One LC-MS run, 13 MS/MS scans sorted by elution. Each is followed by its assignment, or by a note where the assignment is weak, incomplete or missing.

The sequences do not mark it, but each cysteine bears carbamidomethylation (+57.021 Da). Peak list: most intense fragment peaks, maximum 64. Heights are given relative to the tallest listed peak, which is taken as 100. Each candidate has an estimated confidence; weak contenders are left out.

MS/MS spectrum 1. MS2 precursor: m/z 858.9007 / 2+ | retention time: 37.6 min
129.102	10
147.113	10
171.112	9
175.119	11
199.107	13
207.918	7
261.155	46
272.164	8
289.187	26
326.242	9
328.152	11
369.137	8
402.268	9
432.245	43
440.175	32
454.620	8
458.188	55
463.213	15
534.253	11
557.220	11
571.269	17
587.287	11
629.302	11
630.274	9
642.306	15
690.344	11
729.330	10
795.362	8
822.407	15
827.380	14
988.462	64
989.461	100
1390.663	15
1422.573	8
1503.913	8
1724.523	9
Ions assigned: 129.102 y1-H2O; 147.113 y1; 171.112 a2; 199.107 b2; 328.152 b3; 432.245 y4; 557.220 internal-PSDQE; 630.274 b6; 729.330 b7; 988.462 y9
Putative peptide: TPESTNVPSDQEPTSK
Reliability: very likely, 90%

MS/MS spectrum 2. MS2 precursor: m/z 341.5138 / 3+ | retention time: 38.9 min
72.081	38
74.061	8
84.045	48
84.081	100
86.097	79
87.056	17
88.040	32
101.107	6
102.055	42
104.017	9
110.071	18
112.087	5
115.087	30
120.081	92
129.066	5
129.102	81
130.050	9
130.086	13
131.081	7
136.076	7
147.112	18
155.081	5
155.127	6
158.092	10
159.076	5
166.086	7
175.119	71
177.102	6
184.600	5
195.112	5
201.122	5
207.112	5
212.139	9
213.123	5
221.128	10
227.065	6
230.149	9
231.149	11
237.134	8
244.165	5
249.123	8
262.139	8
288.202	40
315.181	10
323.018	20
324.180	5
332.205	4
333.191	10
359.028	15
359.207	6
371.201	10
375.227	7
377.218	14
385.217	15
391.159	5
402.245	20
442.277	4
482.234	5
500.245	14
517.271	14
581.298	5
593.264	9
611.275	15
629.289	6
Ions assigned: 74.061 immonium T; 84.045 immonium E-H2O; 84.081 immonium K-NH3; 86.097 immonium L/I; 87.056 immonium N; 88.040 immonium D; 101.107 a1; 102.055 immonium E; 112.087 immonium R-NH3; 120.081 immonium F; 158.092 y1-NH3; 175.119 y1; 212.139 b2-H2O; 213.123 b2-NH3; 230.149 b2; 288.202 y2; 359.207 b3-H2O; 377.218 b3; 385.217 y3-NH3; 402.245 y3; 500.245 y4-NH3; 517.271 y4; 629.289 y5-NH3
Putative peptide: KTFEDNIR
Reliability: near certain, 99%

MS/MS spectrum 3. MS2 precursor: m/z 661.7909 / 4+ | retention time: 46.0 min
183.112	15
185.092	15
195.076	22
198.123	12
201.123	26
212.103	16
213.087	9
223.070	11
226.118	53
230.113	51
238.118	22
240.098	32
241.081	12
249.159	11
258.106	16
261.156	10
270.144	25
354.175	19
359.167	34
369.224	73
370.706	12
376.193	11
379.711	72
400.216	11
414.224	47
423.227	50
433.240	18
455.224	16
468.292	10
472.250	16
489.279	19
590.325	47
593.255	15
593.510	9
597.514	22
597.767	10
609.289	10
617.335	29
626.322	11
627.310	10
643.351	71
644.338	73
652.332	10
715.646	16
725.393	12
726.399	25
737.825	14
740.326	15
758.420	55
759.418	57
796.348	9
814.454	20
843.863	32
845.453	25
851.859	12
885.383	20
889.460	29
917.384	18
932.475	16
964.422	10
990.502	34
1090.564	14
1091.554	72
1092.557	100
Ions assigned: 230.113 a2; 240.098 b2-H2O; 241.081 b2-NH3; 258.106 b2; 597.514 y21(4+); 597.767 y21(4+) isotope; 609.289 y5; 737.825 y13(2+); 740.326 y6; 796.348 y21(3+); 843.863 y15(2+); 885.383 y16-CH4SO(2+); 917.384 y16(2+); 964.422 y8
Putative peptide: EQPQQTVM(ox)PDHSQSASHMETTMK
Reliability: very likely, 90%

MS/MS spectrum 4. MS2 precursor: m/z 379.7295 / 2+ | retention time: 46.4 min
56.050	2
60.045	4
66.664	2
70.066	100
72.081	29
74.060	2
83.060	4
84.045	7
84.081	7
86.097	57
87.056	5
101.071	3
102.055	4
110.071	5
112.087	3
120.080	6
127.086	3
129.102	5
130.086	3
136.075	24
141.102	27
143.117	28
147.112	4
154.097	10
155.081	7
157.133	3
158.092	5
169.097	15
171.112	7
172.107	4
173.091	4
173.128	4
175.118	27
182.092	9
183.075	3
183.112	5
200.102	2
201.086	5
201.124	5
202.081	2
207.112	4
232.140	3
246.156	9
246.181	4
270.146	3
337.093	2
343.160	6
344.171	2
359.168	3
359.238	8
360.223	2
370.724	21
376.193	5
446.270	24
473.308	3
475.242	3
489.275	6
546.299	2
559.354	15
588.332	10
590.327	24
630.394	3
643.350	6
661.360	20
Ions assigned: 60.045 immonium S; 84.045 immonium Q-NH3; 86.097 immonium L/I; 101.071 a1; 112.087 immonium R-NH3; 158.092 y1-NH3; 172.107 a2; 175.118 y1; 182.092 b2-H2O; 183.075 b2-NH3; 200.102 b2; 246.156 y2; 359.238 y3; 370.724 parent-H2O(2+); 446.270 y4; 559.354 y5; 630.394 y6
Putative peptide: QALSLAR
Reliability: near certain, 99%

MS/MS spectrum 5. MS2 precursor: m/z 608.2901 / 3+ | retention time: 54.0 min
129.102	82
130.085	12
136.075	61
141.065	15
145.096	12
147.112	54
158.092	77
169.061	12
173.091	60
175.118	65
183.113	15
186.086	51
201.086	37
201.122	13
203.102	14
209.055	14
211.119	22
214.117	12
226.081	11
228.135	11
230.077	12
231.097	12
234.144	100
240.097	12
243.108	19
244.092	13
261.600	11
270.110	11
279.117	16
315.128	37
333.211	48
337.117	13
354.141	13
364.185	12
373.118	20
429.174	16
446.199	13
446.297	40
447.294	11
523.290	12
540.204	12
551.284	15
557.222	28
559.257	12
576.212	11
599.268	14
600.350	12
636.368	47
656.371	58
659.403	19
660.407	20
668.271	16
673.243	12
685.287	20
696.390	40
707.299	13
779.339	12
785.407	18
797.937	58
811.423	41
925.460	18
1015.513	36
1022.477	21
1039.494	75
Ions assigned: 129.102 y1-H2O; 130.085 y1-NH3; 136.075 immonium Y; 147.112 y1; 158.092 a2; 169.061 b2-NH3; 173.091 internal-AE-CO; 186.086 b2; 201.086 internal-AE; 214.117 internal-VN; 226.081 internal-EN-H2O; 228.135 internal-QV; 230.077 internal-ND; 234.144 y2; 243.108 internal-NQ; 244.092 internal-EN; 315.128 b3; 333.211 y3; 364.185 internal-SYL; 429.174 b4; 446.297 y4; 540.204 b5-NH3; 557.222 b5; 685.287 b6; 696.390 y6; 811.423 y7; 925.460 y8; 1022.477 y9-NH3; 1039.494 y9
Putative peptide: NAENQQVNNDSYLVSK
Reliability: near certain, 99%

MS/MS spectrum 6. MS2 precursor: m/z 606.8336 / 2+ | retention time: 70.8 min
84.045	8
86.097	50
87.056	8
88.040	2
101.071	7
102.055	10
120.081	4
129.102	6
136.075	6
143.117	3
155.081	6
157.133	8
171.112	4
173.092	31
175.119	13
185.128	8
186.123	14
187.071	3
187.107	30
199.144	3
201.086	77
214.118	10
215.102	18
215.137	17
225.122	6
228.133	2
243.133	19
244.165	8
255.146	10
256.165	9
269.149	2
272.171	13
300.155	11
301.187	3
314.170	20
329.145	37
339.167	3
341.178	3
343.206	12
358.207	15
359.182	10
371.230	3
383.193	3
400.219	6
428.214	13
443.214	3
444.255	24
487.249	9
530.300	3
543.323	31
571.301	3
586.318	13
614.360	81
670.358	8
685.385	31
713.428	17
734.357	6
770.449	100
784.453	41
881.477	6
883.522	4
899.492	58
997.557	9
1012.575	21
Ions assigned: 84.045 immonium E-H2O; 86.097 immonium L/I; 102.055 immonium E; 143.117 internal-VA-CO; 171.112 internal-VA; 173.092 a2; 175.119 y1; 187.071 internal-EG; 201.086 b2; 215.137 internal-EL-CO; 225.122 internal-EL-H2O; 228.133 internal-GVA; 243.133 internal-EL; 255.146 y2-NH3; 272.171 y2; 300.155 internal-LEG; 314.170 b3; 343.206 y3; 371.230 internal-VAVT; 443.214 b4; 444.255 y4; 543.323 y5; 614.360 y6; 713.428 y7; 770.449 y8; 881.477 y9-H2O; 899.492 y9; 1012.575 y10
Putative peptide: AELEGVAVTAPR
Reliability: near certain, 99%

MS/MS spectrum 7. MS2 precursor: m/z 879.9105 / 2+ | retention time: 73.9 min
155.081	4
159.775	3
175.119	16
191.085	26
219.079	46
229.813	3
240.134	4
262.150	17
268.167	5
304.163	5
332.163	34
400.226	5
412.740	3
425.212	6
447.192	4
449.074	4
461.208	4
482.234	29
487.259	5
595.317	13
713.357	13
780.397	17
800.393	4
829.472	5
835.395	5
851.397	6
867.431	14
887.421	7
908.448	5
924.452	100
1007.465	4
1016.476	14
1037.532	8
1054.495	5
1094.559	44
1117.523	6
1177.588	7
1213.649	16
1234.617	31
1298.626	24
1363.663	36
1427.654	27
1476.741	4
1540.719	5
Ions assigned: 155.081 b2-CH4SO; 175.119 y1; 191.085 a2; 219.079 b2; 262.150 y2; 268.167 b3-CH4SO; 332.163 b3; 425.212 y3; 447.192 internal-LEGM(ox); 461.208 b4; 482.234 y4; 595.317 y5; 780.397 y7; 867.431 y8; 924.452 y9; 1037.532 y10; 1094.559 y11; 1177.588 y12-CH4SO; 1234.617 y13-CH4SO; 1298.626 y13; 1363.663 y14-CH4SO; 1427.654 y14; 1476.741 y15-CH4SO; 1540.719 y15
Putative peptide: M(ox)ALEGM(ox)GIGSGQLGYSR
Reliability: near certain, 99%

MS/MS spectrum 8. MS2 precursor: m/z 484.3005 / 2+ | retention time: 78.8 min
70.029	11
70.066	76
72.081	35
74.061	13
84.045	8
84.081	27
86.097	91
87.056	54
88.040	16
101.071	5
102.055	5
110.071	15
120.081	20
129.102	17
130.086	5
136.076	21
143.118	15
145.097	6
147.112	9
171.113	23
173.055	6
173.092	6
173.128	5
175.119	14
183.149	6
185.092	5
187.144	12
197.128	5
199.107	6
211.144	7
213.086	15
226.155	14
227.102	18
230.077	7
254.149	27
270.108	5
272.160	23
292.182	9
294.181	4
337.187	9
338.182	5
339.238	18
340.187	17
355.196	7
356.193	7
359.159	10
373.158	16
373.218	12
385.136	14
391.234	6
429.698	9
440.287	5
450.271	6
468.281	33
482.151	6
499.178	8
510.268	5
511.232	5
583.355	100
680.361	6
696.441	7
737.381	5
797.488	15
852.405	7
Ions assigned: 70.066 immonium P; 72.081 immonium V; 74.061 immonium T; 86.097 immonium L/I; 143.118 a2; 145.097 internal-AT-CO; 171.113 b2; 173.092 internal-AT; 175.119 y1; 183.149 internal-LP-CO; 199.107 internal-PT; 211.144 internal-LP; 254.149 b3-H2O; 272.160 b3; 292.182 y5(2+); 356.193 y3-NH3; 373.218 y3; 583.355 y5; 696.441 y6; 797.488 y7
Putative peptide: VATLPLPTR
Reliability: near certain, 99%

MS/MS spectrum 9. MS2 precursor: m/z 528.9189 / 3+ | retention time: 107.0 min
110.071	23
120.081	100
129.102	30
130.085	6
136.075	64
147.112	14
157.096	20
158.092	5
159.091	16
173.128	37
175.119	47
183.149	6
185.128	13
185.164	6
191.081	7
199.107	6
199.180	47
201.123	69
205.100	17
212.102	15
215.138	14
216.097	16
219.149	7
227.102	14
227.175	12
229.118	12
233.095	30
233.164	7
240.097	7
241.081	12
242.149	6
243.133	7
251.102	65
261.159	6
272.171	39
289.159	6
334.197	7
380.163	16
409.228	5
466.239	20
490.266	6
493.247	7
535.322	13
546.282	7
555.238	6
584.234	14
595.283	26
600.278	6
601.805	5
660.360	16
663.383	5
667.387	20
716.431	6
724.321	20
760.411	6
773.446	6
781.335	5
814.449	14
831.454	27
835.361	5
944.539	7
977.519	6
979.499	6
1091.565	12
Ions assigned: 110.071 immonium H; 120.081 immonium F; 136.075 immonium Y; 158.092 y1-NH3; 175.119 y1; 251.102 a2; 334.197 y5(2+); 546.282 y8(2+); 601.805 y9-NH3(2+); 667.387 y5; 814.449 y6; 977.519 y7; 1091.565 y8
Putative peptide: DYSQNYFHEILR
Reliability: very likely, 90%

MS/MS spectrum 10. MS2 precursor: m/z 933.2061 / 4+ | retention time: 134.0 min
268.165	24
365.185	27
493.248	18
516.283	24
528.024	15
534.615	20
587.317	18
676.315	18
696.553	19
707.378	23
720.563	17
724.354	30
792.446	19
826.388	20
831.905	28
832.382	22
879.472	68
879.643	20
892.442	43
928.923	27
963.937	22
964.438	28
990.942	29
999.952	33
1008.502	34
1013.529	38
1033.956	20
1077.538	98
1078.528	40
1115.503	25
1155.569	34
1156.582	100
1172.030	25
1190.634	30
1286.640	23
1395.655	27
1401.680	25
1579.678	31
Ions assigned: 365.185 y3; 493.248 y4; 707.378 y6; 892.442 y8; 1077.538 y10; 1190.634 y11
Putative peptide: VVPENLGLQEGTHELCYNAACALIGQGQLTQAM(ox)K
Reliability: toss-up, 60%

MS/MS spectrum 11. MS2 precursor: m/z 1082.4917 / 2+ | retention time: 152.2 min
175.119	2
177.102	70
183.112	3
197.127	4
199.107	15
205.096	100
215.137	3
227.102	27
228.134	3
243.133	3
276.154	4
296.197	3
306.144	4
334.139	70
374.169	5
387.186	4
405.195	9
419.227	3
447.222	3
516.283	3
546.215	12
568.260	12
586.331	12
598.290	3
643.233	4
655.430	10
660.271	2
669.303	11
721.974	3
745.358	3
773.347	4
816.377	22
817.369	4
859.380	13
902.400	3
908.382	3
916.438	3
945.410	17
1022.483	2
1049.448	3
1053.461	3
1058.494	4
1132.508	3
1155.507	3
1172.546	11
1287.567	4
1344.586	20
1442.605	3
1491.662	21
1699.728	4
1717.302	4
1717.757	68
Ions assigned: 177.102 a2; 199.107 internal-PE-CO; 205.096 b2; 215.137 internal-EI-CO; 227.102 internal-PE; 228.134 internal-NL; 243.133 internal-EI; 276.154 y2; 306.144 a3; 334.139 b3; 374.169 internal-PEF; 387.186 y3-H2O; 405.195 y3; 419.227 a4; 447.222 b4; 546.215 internal-PEFGD; 568.260 y4; 669.303 y5; 816.377 y6; 859.380 y14(2+); 945.410 y7; 1058.494 y8; 1155.507 y9-NH3; 1172.546 y9; 1287.567 y10; 1344.586 y11; 1491.662 y12; 1699.728 y14-H2O; 1717.757 y14
Putative peptide: GFEIPEFGDNLEFTYEEK
Reliability: near certain, 99%

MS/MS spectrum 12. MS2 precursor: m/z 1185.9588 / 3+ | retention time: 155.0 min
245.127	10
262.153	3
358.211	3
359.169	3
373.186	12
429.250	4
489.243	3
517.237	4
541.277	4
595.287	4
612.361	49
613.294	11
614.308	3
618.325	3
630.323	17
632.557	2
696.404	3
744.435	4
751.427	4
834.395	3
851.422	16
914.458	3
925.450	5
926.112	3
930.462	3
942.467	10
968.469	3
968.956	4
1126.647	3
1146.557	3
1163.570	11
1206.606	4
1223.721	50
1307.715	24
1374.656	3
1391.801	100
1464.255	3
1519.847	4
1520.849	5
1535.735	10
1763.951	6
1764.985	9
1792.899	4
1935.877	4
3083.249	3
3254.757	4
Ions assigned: 245.127 a3; 358.211 internal-PFL; 359.169 internal-NPF; 373.186 internal-PFQ; 489.243 a5; 517.237 b5; 541.277 internal-PFQPA; 612.361 y11(2+); 613.294 b6-NH3; 630.323 b6; 696.404 y13(2+); 744.435 y6; 751.427 y14-H2O(2+); 925.450 b10-NH3; 942.467 b10; 1126.647 y10; 1223.721 y11; 1307.715 y25(2+); 1374.656 b15-NH3; 1391.801 y13; 1519.847 y14; 1520.849 y14 isotope; 1763.951 y16; 1792.899 b19
Putative peptide: ASNPFLPSGAPPTGPSVTNPFQPAPPATLTLNQLR
Reliability: very likely, 90%

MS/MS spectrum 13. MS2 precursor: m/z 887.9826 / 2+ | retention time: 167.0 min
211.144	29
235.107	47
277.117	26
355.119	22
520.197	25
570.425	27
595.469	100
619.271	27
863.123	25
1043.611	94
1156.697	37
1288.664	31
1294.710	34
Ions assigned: 235.107 a2; 277.117 internal-FE; 520.197 b5; 619.271 b6; 1043.611 y10; 1156.697 y11
Putative peptide: DFEAGVLGLEAIVNSIK
Reliability: toss-up, 60%

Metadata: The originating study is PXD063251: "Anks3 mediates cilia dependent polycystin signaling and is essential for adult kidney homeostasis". Sample source (organism): Mus musculus. Recorded for this sample: strain: Pkd1 flox/flox; Pax8rtTA; TetOCre; material: primary kidney cell culture; extract: anti-Anks3 immunoprecipitate, 75 kDa gel band. Proteins were subjected to digestion with trypsin. The peptides were measured on Q Exactive Plus.